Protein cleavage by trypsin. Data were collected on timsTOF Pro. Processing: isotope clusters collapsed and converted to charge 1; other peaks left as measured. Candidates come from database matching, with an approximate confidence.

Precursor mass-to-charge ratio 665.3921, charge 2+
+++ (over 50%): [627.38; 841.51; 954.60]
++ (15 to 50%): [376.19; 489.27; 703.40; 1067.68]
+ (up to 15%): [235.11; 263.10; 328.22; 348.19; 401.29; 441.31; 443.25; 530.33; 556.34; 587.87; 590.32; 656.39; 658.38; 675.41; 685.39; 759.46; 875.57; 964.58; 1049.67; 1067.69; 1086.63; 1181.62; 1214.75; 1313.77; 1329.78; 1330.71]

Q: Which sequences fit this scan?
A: DFLLK[hydroxyisobutyryl]PELLR
Confidence: strong, 90%
Could also be: n/a

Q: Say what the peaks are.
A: 401.29 is y_3 +LLR, 530.33 is y_4 +E, 627.38 is y_5 +P, 841.51 is y_6 +K[hydroxyisobutyryl], 954.60 is y_7 +L, 1067.68 is y_8 +L, 1214.75 is y_9 +F, 263.10 is b_2 +DF, 376.19 is b_3 +L, 489.27 is b_4 +L, 703.40 is b_5 +K[hydroxyisobutyryl], 1049.67 is y_8-H2O, 685.39 is b_5-H2O, 235.11 is a_2, 348.19 is a_3, 675.41 is a_5, 656.39 is precursor-H2O²⁺, 1329.78 is precursor, 441.31 is LLK[hydroxyisobutyryl] internal

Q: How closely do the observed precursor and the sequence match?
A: Error in ppm: -0.6 (calculated m/z 665.3925).

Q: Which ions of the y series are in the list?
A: y3, y4, y5, y6, y7, y8 and y9.